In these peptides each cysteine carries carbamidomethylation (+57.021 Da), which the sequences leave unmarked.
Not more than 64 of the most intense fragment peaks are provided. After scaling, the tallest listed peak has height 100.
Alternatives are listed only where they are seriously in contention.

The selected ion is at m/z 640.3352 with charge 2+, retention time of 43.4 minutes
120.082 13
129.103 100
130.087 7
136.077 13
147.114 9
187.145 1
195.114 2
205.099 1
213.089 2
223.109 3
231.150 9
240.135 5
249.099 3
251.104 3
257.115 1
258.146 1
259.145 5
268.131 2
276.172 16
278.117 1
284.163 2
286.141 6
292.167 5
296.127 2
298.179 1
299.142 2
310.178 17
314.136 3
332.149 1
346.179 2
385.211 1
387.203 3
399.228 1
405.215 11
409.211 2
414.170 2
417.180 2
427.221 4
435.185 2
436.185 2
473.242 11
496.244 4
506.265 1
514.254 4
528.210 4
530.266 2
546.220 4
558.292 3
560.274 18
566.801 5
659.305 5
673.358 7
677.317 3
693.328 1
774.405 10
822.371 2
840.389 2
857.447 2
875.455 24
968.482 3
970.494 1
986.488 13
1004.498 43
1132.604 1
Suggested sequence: FKETTLSYYK [0.99]
Modifications: none; Formula: C61H90N12O18; Calculated mass: 1278.6496 Da; Precursor error: +4.9 ppm; Protein: Fermitin family homolog 3 (FERMT3, Q86UX7); Position in protein: 380-389; Measured neutral mass: 1278.656 Da
What each peak is: [(129.103, "y1-H2O"), (1004.498, "y8"), (875.455, "y7"), (560.274, "y4"), (310.178, "y2"), (276.172, "b2"), (986.488, "y8-H2O"), (136.077, "imm Y"), (120.082, "imm F"), (473.242, "y3"), (405.215, "b3"), (774.405, "y6"), (147.114, "y1"), (130.087, "y1-NH3"), (673.358, "y5"), (566.801, "y9^2"), (240.135, "int(KE-H2O)"), (259.145, "b2-NH3"), (292.167, "y2-H2O"), (223.109, "int(SY-CO)"), (558.292, "y9-NH3^2"), (387.203, "b3-H2O"), (251.104, "int(SY)"), (314.136, "int(ETT-H2O)"), (857.447, "y7-H2O"), (414.170, "int(SYY)"), (258.146, "int(KE)"), (1132.604, "y9"), (970.494, "b8"), (506.265, "b4"), (332.149, "int(ETT)")]

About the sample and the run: In terms of species, the sample is from Homo sapiens. Fragmentation was done with HCD.